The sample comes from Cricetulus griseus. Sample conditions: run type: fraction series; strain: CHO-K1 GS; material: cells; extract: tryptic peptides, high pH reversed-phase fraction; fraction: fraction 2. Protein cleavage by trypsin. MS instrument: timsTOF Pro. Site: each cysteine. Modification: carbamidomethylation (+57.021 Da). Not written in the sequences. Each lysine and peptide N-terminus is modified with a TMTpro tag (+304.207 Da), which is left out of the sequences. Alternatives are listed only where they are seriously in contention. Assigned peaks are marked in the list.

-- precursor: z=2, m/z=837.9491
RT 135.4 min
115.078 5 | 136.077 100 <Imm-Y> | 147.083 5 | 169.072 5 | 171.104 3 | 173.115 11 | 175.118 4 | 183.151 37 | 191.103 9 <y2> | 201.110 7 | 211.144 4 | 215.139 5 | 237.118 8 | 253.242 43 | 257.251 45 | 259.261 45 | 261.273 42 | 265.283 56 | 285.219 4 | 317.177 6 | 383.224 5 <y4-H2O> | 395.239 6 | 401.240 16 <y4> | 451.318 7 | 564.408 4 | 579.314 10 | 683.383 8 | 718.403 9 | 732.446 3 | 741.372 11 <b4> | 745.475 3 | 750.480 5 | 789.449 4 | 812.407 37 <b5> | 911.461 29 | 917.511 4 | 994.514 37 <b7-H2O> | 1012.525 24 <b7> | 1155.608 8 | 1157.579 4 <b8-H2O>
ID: DGTYAVTYVPLTA
Reliability: 75%
Observed mass: 1673.884 Da